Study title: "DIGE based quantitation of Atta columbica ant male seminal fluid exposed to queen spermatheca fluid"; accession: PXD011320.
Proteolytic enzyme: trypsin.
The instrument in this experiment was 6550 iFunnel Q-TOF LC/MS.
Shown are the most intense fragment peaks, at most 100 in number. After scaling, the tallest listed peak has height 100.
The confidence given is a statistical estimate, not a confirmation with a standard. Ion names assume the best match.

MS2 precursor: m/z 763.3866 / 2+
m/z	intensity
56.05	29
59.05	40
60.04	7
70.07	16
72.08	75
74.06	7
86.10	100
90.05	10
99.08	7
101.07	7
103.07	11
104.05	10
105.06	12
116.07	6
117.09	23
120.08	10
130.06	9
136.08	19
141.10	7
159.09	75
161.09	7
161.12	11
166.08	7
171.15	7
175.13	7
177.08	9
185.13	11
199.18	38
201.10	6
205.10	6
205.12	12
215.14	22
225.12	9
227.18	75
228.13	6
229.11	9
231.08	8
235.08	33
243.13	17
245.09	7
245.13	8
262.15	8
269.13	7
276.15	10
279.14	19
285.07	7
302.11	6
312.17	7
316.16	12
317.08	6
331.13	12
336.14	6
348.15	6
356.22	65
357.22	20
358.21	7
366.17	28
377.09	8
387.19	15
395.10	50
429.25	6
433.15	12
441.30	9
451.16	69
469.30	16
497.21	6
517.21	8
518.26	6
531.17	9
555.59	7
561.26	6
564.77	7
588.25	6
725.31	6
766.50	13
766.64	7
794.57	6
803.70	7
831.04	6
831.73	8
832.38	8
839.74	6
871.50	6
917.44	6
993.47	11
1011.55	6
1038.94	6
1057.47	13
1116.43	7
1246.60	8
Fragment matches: 279.14 = y2 +M[+15.9949]L; 366.17 = y3 +S; 497.21 = y4 +M; 1057.47 = y10; 227.18 = b2 +IL; 356.22 = b3 +E; 469.30 = b4 +L; 871.50 = b8; 215.14 = y2-CH4SO; 348.15 = y3-H2O; 993.47 = y10-CH4SO; 1011.55 = b10-H2O; 199.18 = a2; 441.30 = a4; 358.21 = int LPF; 60.04 = imm(S); 70.07 = imm(P); 74.06 = imm(T); 86.10 = imm(L/I); 104.05 = imm(M); 120.08 = imm(F)
Likeliest peptide: ILELPFASGTMSM[+15.9949]L (confidence 99%)
Modified residues: oxidation on M13; Elemental formula: C68H112N14O21S2; Monoisotopic mass: 1524.7568 Da; Bond coverage: 7 of 13; Neutral mass: 1524.759 Da; Cleavage: one end was not made by the enzyme; Stretches of unproven order: P5-S8, G9-T10, M13-L14